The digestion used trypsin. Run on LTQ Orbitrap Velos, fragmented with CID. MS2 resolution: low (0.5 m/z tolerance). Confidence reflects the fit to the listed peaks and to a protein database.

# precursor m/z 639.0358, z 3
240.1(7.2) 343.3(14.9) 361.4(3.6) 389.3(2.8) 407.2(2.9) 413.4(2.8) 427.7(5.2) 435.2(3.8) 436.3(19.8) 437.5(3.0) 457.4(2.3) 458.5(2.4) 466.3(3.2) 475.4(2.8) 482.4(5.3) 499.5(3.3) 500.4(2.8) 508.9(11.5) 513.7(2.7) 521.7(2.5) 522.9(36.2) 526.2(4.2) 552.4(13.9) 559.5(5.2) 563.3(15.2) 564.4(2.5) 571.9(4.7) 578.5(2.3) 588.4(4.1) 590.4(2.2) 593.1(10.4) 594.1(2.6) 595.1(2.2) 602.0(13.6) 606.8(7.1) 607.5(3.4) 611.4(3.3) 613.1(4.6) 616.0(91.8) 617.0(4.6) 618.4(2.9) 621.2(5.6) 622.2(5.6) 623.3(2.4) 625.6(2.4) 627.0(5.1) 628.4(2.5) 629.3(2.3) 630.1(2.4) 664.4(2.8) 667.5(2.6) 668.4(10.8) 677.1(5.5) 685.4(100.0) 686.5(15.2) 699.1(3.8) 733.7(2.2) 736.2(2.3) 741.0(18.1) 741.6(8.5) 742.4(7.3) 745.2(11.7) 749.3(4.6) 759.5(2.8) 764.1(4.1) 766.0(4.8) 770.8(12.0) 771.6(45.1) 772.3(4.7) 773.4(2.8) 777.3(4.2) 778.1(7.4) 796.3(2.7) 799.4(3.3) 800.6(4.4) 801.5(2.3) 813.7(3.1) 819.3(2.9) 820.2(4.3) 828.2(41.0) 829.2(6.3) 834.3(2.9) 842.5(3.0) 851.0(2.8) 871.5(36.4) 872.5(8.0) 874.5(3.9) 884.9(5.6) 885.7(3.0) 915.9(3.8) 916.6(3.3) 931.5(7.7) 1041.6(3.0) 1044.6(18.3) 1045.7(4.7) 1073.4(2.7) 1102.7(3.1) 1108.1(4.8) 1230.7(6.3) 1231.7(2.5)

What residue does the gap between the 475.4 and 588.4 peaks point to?
The gap amounts to 113.0; the matching residue is leucine or isoleucine (L/I) at residue mass 113.1.

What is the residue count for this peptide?
16 residues in total.

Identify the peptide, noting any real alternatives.
KFIC(pam)PLTGLWPINTLK
Confidence: 90%

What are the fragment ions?
y_3-18 or y_6^2+ 343.3 | b_3 389.3 | y_7^2+ 436.3 | b_8^2+ 466.3 | y_4 475.4 | b_9^2+ 522.9 | b_4 563.3 | b_4 isotope 564.4 | y_10^2+ 571.9 | y_5 588.4 | b_10^2+ 616.0 | y_11^2+ 628.4 | b_11^2+ 664.4 | y_6-18 667.5 | y_6 685.4 | y_6 isotope 686.5 | b_14^2+ 828.2 | y_7 871.5 | y_7 isotope 872.5 | b_7 874.5 | b_8 931.5 | y_9 1041.6 | b_9 1044.6 | b_9 isotope 1045.7 | b_10 1230.7 | b_10 isotope 1231.7

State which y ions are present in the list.
y4, y5, y6, y7, y9, y10 and y11.

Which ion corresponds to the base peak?
The annotation at m/z 685.4 is y_6, which stands for the last 6 residues (PINTLK), charge 1+.